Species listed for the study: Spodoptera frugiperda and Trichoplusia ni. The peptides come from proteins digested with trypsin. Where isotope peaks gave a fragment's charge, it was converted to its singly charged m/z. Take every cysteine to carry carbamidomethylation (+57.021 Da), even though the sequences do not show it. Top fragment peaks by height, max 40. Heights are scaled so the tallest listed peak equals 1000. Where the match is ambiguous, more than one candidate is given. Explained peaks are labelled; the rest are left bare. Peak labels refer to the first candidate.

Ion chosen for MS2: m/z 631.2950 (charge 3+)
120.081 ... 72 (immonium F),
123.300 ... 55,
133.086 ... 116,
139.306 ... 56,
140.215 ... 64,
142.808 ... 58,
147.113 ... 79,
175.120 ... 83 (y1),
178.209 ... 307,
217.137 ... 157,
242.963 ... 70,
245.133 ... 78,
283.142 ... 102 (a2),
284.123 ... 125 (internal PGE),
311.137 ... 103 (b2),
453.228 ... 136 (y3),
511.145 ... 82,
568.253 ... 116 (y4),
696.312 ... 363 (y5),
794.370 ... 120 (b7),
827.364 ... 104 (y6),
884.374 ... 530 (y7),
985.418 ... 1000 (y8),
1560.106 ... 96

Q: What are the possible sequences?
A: FYTPGEVITGMQDFMR (prob. 99%)

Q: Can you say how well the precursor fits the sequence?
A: The calculated m/z is 631.2954, so the error is -0.7 ppm.

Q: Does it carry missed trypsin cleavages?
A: Zero.